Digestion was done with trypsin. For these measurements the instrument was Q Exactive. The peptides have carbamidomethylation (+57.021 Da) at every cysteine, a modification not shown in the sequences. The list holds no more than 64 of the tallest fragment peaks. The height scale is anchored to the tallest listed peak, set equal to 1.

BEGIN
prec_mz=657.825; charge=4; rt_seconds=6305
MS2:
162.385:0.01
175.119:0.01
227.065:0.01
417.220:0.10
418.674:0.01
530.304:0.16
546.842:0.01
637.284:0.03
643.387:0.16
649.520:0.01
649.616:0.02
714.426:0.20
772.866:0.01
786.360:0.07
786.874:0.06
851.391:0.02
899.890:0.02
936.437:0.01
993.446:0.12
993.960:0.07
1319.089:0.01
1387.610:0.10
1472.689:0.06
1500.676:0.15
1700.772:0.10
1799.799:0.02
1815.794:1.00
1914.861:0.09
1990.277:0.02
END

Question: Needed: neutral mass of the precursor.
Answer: Applying (m/z − 1.00728) × 4 yields 2627.271 Da.

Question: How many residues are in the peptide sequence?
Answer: Number of residues: 22.

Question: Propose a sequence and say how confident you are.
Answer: DRDQMQVERDNLAEDVALLNQR
Match confidence: 99%
Not ruled out: none found

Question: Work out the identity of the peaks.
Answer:
175.119 → y1
417.220 → y3
530.304 → y4
637.284 → b10²⁺
643.387 → y5
714.426 → y6
786.360 → b13²⁺
899.890 → b15-NH3²⁺
993.446 → b17²⁺
1387.610 → b11
1472.689 → a12
1500.676 → b12
1700.772 → b14
1815.794 → b15
1914.861 → b16